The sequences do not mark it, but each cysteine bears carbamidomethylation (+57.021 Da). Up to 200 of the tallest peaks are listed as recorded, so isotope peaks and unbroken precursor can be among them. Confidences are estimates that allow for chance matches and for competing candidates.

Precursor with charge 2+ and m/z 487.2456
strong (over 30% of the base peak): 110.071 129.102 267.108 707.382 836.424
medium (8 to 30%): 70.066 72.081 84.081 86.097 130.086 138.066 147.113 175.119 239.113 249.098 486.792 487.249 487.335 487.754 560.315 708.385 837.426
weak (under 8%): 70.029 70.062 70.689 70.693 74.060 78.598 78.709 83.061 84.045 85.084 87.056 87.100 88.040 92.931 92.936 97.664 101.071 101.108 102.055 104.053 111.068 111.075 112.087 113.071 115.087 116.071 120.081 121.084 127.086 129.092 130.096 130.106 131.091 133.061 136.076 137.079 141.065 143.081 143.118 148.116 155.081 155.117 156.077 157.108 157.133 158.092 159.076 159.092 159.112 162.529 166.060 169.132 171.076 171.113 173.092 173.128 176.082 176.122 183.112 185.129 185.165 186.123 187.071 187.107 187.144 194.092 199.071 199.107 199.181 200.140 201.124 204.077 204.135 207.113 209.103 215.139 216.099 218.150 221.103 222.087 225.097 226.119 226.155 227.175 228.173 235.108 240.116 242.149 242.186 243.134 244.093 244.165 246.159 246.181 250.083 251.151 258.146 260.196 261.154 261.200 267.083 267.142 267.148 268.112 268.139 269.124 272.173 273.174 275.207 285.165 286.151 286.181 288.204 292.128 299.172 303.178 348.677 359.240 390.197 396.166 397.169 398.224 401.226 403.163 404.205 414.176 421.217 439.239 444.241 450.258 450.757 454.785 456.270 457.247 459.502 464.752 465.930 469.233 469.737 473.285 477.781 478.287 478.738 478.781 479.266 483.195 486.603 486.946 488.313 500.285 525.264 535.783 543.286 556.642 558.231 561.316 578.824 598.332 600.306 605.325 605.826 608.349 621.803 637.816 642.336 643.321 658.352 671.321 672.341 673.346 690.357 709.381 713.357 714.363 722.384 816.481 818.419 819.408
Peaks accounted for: [(175.119, "y1"), (303.178, "y2"), (473.285, "y4"), (560.315, "y5"), (707.382, "y6"), (836.424, "y7"), (267.108, "b2"), (414.176, "b3"), (558.231, "b5"), (157.108, "y1-H2O"), (158.092, "y1-NH3"), (285.165, "y2-H2O"), (286.151, "y2-NH3"), (543.286, "y5-NH3"), (690.357, "y6-NH3"), (818.419, "y7-H2O"), (249.098, "b2-H2O"), (396.166, "b3-H2O"), (483.195, "b4-H2O"), (239.113, "a2"), (143.118, "internal-GL-CO"), (171.113, "internal-GL"), (207.113, "internal-FS-CO"), (235.108, "internal-FS"), (242.149, "internal-LQ"), (258.146, "internal-SGL"), (292.128, "internal-FSG"), (299.172, "internal-GLQ"), (84.045, "imm(E-H2O)"), (86.097, "imm(L/I)"), (101.071, "imm(Q)"), (102.055, "imm(E)"), (110.071, "imm(H)"), (112.087, "imm(R-NH3)"), (120.081, "imm(F)"), (87.100, "imm(L/I) 13C"), (111.075, "imm(H) 13C"), (121.084, "imm(F) 13C"), (176.122, "y1 13C"), (240.116, "a2 13C"), (268.112, "b2 13C"), (397.169, "b3-H2O 13C"), (561.316, "y5 13C"), (708.385, "y6 13C"), (837.426, "y7 13C")]
Sequence: HEFSGLQR
Chance of being right: 99%
Mods: none
Elemental formula: C42H64N14O13
Calculated mass: 972.4777 Da
Error: -1.1 ppm
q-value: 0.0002
Neutral mass: 972.477 Da
Order not shown by the fragments: none

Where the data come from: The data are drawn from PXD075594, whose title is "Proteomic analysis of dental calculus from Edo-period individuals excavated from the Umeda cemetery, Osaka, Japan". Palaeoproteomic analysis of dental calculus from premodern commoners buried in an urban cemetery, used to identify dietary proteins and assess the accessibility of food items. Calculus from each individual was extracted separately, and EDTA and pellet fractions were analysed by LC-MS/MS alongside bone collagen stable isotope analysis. Recorded for this sample: organism: Homo sapiens; material: dental calculus (archaeological). Proteolytic enzyme: trypsin. Peptides were fragmented with HCD and the spectra were recorded on Q Exactive Plus.